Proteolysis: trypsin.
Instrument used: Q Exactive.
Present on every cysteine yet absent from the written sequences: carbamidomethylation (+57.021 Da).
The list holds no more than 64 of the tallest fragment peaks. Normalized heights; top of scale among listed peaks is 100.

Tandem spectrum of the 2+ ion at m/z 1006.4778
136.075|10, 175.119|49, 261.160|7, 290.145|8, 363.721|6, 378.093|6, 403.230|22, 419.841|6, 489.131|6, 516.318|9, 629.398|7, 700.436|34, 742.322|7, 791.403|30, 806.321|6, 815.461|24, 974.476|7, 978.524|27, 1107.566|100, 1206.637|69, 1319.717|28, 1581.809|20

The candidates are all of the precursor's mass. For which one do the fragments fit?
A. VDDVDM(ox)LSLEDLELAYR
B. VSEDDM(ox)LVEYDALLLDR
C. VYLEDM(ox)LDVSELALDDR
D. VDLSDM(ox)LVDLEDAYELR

B, that is, VSEDDM(ox)LVEYDALLLDR. Number of matched b and y ions: 1 for A, 13 for B, 2 for C and 1 for D.

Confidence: almost certain, 99%
Peak annotations: 1107.57 (y9); 1206.64 (y10); 175.12 (y1); 700.44 (y6); 791.40 (y13²⁺); 1319.72 (y11); 978.52 (y8); 815.46 (y7); 403.23 (y3); 136.08 (immonium Y); 516.32 (y4); 290.15 (y2); 974.48 (prec-CH4SO²⁺); 742.32 (b7-CH4SO); 629.40 (y5); 806.32 (b7); 378.09 (DDM(ox) internal)